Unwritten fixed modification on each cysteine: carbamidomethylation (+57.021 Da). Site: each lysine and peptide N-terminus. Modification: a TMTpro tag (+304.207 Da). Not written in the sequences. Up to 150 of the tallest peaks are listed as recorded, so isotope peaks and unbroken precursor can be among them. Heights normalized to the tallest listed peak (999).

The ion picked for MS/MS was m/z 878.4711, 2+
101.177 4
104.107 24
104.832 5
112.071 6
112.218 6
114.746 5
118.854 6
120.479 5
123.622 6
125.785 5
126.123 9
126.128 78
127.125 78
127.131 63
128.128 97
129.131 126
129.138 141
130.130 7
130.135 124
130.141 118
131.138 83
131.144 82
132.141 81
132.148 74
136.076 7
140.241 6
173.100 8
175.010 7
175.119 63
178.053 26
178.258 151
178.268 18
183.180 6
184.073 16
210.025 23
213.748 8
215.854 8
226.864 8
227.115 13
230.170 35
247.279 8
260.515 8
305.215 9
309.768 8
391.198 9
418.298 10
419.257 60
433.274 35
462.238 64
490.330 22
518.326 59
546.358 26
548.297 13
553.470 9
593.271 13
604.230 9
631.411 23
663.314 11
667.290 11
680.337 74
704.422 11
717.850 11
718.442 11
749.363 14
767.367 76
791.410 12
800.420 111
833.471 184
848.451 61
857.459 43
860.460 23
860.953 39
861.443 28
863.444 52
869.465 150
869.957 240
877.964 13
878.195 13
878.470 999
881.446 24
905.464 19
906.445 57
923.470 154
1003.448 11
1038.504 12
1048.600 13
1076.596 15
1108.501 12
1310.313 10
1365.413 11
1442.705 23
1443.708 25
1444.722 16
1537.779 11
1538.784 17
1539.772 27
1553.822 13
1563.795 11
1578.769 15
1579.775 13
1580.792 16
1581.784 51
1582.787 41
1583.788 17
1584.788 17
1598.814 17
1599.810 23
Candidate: NVLSDSRPASYSR
Est. probability: 99%
Mods: only the fixed ones
Elemental formula: C68[13C]7H123N21[15N]2O25
Bond coverage: 7 of 12
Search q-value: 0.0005
Source protein: Coronin-1B (Coro1b, Q9WUM3)
Protein positions: 410-422
Organism: Mus musculus
Order not shown by the fragments: S6-R7, P8-S12
Peak identities: 126.123 is tag reporter; 126.128 is tag reporter; 127.125 is tag reporter; 127.131 is tag reporter; 128.128 is tag reporter; 129.131 is tag reporter; 129.138 is tag reporter; 130.130 is tag reporter; 130.135 is tag reporter; 130.141 is tag reporter; 131.138 is tag reporter; 131.144 is tag reporter; 132.141 is tag reporter; 132.148 is tag reporter; 136.076 is imm. Y; 175.119 is y1; 305.215 is cleaved tag; 419.257 is b1; 462.238 is y8++; 490.330 is a2; 518.326 is b2; 631.411 is b3; 663.314 is y6-NH3; 680.337 is y6; 718.442 is b4; 791.410 is b12++; 833.471 is b5; 869.465 is precursor-H2O++; 869.957 is precursor-NH3++; 878.470 is precursor++; 905.464 is y8-H2O; 906.445 is y8-NH3; 923.470 is y8; 1038.504 is y9; 1048.600 is a7; 1076.596 is b7; 1108.501 is y10-NH3; 1563.795 is b12-H2O

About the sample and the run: organism=Mus musculus. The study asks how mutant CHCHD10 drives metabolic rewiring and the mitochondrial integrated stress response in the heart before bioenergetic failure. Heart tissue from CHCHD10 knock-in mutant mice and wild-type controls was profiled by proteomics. Experimental condition: material: heart. The proteins were cleaved with trypsin. Spectra from Orbitrap Fusion Lumos, fragmentation method HCD.